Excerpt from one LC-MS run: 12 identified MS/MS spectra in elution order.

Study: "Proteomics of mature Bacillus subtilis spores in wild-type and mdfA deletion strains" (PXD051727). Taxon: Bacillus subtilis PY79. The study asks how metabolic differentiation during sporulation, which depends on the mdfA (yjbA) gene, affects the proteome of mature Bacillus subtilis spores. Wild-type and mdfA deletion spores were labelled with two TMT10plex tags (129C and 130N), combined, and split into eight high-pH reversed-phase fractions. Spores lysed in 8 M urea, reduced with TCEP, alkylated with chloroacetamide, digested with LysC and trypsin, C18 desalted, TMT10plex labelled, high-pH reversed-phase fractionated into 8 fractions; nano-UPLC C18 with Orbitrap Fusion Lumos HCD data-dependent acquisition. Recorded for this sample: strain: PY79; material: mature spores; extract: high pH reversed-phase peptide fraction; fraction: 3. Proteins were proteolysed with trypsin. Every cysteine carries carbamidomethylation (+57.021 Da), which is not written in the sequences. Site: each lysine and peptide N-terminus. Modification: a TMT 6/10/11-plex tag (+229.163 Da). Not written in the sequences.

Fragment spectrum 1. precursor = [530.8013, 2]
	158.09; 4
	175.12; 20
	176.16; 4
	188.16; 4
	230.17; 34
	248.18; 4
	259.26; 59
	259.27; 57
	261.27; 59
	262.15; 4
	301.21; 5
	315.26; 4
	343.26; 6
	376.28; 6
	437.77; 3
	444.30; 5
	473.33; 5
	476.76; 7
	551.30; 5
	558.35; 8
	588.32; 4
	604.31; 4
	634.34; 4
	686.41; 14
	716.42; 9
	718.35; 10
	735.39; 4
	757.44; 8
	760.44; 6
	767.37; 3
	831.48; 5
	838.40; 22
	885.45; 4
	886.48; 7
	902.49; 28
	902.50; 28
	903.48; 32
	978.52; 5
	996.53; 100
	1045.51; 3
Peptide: LTNQAER - highly likely, 90%
Peak identities: 175.12: y1, 718.35: y6, 343.26: b1, 444.30: b2, 558.35: b3, 686.41: b4, 757.44: b5, 886.48: b6, 158.09: y1-NH3, 315.26: a1, 230.17: cleaved tag

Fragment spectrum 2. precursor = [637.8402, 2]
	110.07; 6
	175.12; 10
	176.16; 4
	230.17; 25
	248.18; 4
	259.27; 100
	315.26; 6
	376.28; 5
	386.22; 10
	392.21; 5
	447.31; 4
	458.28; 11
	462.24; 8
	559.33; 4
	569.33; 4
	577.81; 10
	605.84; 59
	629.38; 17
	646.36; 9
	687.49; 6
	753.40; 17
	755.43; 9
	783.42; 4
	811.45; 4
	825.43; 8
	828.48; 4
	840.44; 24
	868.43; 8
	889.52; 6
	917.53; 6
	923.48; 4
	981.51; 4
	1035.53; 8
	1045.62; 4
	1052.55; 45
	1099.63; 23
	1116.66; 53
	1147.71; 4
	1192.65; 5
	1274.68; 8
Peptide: LDTSHGM(ox)IR - highly likely, 90%
Peak identities: 175.12: y1, 458.28: b2, 559.33: b3, 646.36: b4, 783.42: b5, 392.21: b5 2+, 840.44: b6, 753.40: y7-CH4SO, 868.43: y8-CH4SO, 923.48: b7-CH4SO, 315.26: a1, 755.43: a5, 605.84: prec-CH4SO 2+, 1274.68: prec, 110.07: imm H, 230.17: cleaved tag

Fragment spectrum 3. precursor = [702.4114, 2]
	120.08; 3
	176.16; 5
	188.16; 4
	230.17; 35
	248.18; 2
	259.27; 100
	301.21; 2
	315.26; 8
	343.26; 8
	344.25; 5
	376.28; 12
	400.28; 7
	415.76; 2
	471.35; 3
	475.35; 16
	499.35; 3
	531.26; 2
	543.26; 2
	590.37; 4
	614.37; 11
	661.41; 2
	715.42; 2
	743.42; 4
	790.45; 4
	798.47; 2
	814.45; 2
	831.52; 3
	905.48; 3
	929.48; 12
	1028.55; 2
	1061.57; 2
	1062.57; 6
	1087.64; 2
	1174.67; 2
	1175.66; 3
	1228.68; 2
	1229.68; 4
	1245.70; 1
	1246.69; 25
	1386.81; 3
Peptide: LGVDEADVK - almost certain, 99%
Peak identities: 376.28: y1, 475.35: y2, 590.37: y3, 661.41: y4, 790.45: y5, 905.48: y6, 1061.57: y8, 343.26: b1, 400.28: b2, 499.35: b3, 614.37: b4, 743.42: b5, 814.45: b6, 929.48: b7, 1028.55: b8, 315.26: a1, 471.35: a3, 715.42: a5, 230.17: cleaved tag

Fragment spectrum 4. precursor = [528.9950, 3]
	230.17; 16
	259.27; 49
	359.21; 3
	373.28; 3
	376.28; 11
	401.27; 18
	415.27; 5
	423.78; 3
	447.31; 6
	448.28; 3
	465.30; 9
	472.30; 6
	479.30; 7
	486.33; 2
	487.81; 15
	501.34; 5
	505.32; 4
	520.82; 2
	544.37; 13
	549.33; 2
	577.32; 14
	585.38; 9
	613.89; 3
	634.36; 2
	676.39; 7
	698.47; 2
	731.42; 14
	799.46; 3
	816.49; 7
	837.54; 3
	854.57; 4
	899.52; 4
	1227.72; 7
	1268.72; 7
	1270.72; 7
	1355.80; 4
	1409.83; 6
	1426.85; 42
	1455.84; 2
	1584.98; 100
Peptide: ELIIRPEEK - highly likely, 90%
Peak identities: 376.28: y1, 505.32: y2, 634.36: y3, 731.42: y4, 613.89: y8 2+, 359.21: b1, 472.30: b2, 585.38: b3, 698.47: b4, 854.57: b5, 837.54: b5-NH3, 1584.98: prec, 230.17: cleaved tag

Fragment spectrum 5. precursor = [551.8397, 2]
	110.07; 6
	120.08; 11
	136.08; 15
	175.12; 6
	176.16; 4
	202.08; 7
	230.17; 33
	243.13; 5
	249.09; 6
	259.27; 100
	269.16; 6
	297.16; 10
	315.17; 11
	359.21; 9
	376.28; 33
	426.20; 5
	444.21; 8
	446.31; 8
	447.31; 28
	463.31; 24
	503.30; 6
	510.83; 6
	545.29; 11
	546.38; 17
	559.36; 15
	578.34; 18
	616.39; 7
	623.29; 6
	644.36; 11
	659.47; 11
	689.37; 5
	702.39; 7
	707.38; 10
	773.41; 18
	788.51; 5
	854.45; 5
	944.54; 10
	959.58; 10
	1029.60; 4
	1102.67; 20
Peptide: EIETLLR - highly likely, 85% / another sequence or form - less likely, 15%
Peak identities: 175.12: y1, 359.21: b1, 702.39: b4, 1102.67: prec, 230.17: cleaved tag

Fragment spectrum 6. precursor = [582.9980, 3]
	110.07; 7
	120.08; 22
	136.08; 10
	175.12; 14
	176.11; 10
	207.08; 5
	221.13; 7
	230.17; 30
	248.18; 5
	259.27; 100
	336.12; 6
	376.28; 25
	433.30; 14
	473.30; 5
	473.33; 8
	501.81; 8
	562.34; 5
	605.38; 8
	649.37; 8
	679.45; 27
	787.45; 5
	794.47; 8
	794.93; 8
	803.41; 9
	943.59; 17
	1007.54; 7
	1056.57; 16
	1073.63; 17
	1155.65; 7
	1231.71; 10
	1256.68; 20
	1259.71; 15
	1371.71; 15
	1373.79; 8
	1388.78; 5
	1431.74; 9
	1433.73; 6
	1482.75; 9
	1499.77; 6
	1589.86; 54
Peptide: ELKDEWLAER - highly likely, 90%
Peak identities: 175.12: y1, 803.41: y6, 1388.78: y9, 1073.63: b5, 1259.71: b6, 1231.71: a6, 230.17: cleaved tag

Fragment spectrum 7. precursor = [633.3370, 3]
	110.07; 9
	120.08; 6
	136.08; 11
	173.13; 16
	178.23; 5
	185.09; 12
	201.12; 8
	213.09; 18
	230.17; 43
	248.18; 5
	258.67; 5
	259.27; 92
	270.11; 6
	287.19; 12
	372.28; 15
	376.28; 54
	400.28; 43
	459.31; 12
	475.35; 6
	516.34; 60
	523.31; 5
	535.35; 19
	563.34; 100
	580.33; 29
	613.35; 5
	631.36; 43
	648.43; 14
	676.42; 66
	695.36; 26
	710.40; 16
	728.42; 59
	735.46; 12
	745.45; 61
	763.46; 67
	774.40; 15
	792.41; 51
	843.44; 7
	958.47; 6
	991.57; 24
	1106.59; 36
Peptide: GLYLSIDDPDGM(ox)K - almost certain, 99%
Peak identities: 376.28: y1, 523.31: y2, 580.33: y3, 695.36: y4, 792.41: y5, 287.19: b1, 400.28: b2, 563.34: b3, 676.42: b4, 763.46: b5, 991.57: b7, 1106.59: b8, 459.31: y2-CH4SO, 516.34: y3-CH4SO, 631.36: y4-CH4SO, 728.42: y5-CH4SO, 774.40: y5-H2O, 843.44: y6-CH4SO, 958.47: y7-CH4SO, 745.45: b5-H2O, 372.28: a2, 535.35: a3, 648.43: a4, 735.46: a5, 173.13: int(LS-CO), 185.09: int(DP-CO), 201.12: int(LS), 213.09: int(DP), 270.11: int(PDG), 136.08: imm Y, 230.17: cleaved tag

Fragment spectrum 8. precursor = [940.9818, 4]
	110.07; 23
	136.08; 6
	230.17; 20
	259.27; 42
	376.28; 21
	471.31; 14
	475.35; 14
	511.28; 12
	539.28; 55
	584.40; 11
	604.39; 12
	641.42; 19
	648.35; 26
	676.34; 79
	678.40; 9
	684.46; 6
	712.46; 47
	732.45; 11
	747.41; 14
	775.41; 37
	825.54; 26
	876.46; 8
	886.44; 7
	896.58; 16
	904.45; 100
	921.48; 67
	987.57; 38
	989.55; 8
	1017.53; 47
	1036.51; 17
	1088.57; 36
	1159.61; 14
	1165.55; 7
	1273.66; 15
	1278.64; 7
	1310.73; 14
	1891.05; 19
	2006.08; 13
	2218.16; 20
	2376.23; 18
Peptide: GALIGALAGNNEYINAEGTNEQTQDPSAQEVK - highly likely, 90%
Peak identities: 376.28: y1, 475.35: y2, 604.39: y3, 732.45: y4, 987.57: y7, 471.31: b3, 584.40: b4, 641.42: b5, 712.46: b6, 825.54: b7, 896.58: b8, 1310.73: b12, 684.46: a6, 136.08: imm Y, 230.17: cleaved tag

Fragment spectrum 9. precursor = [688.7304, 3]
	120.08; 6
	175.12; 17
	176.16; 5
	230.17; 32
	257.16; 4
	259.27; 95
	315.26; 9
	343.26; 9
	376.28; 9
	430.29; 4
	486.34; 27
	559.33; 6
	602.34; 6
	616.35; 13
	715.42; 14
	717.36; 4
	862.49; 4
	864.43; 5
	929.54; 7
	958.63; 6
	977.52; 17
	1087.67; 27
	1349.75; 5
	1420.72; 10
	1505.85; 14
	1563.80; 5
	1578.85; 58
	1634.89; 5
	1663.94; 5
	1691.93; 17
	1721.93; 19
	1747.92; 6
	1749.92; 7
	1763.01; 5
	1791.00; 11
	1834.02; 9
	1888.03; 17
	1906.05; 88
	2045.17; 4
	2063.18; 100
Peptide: LSEGVFDEKDLVVR - almost certain, 99%
Peak identities: 175.12: y1, 486.34: y4, 958.63: y6, 1087.67: y7, 1505.85: y11, 1721.93: y13, 343.26: b1, 430.29: b2, 559.33: b3, 616.35: b4, 715.42: b5, 862.49: b6, 977.52: b7, 1578.85: b10, 1691.93: b11, 1791.00: b12, 257.16: y2-NH3, 315.26: a1, 1663.94: a11, 1763.01: a12, 602.34: int(DEK), 717.36: int(DEKD), 120.08: imm F, 230.17: cleaved tag

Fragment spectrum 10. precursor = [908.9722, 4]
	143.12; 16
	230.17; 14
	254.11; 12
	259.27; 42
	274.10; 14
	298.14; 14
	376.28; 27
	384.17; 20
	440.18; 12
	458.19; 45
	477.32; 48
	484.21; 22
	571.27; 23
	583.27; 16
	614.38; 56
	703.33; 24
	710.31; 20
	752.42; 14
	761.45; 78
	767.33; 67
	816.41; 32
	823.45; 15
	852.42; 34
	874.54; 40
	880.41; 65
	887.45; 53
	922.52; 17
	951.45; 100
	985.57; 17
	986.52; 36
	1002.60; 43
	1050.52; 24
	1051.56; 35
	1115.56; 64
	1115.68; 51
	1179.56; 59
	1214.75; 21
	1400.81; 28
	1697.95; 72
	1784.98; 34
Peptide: M(ox)M(ox)GEGIAVEPSSGEIVSPAEGEVIQIFHTK - almost certain, 99%
Peak identities: 376.28: y1, 477.32: y2, 614.38: y3, 761.45: y4, 874.54: y5, 1002.60: y6, 1115.68: y7, 1214.75: y8, 1400.81: y10, 1697.95: y13, 1784.98: y14, 710.31: b4, 767.33: b5, 880.41: b6, 951.45: b7, 1050.52: b8, 1179.56: b9, 985.57: y6-NH3, 703.33: b5-CH4SO, 816.41: b6-CH4SO, 887.45: b7-CH4SO, 986.52: b8-CH4SO, 1115.56: b9-CH4SO, 852.42: a6, 274.10: int(SGE), 298.14: int(PAE), 458.19: int(PSSGE), 484.21: int(PAEGE), 571.27: int(PSSGEI), 583.27: int(PAEGEV), 230.17: cleaved tag

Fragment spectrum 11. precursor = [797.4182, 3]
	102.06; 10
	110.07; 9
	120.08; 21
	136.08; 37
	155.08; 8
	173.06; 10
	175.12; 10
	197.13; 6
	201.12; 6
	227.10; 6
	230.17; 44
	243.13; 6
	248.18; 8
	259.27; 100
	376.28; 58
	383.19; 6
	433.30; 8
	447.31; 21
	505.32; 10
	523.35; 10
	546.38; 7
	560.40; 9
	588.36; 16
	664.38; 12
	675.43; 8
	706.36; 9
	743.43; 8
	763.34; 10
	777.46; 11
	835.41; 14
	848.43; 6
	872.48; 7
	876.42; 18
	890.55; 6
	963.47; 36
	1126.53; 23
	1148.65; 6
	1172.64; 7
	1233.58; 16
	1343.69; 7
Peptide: FEEAEQYYLEAIDIAK - highly likely, 90%
Peak identities: 376.28: y1, 447.31: y2, 560.40: y3, 675.43: y4, 706.36: b4, 835.41: b5, 963.47: b6, 1126.53: b7, 102.06: imm E, 120.08: imm F, 136.08: imm Y, 230.17: cleaved tag

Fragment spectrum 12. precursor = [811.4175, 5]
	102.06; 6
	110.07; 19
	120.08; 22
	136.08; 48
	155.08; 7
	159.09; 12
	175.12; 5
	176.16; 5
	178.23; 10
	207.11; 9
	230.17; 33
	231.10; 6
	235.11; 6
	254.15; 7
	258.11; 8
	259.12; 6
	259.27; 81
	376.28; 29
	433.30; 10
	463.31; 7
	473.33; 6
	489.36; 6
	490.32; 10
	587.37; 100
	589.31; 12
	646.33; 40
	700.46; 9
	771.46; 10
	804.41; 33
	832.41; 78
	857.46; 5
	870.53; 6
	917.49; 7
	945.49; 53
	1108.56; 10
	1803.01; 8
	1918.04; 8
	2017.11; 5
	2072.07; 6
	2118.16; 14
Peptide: TEEGWIYAEGLTEYTVDEENRLLM(ox)AGHLPGGK - highly likely, 90%
Peak identities: 376.28: y1, 433.30: y2, 490.32: y3, 587.37: y4, 700.46: y5, 589.31: b3, 646.33: b4, 832.41: b5, 945.49: b6, 1108.56: b7, 1803.01: y15-CH4SO, 1918.04: y16-CH4SO, 2017.11: y17-CH4SO, 2118.16: y18-CH4SO, 804.41: a5, 917.49: a6, 155.08: int(PG), 207.11: int(YA-CO), 231.10: int(TE), 235.11: int(YA), 258.11: int(AEG), 102.06: imm E, 110.07: imm H, 136.08: imm Y, 159.09: imm W, 230.17: cleaved tag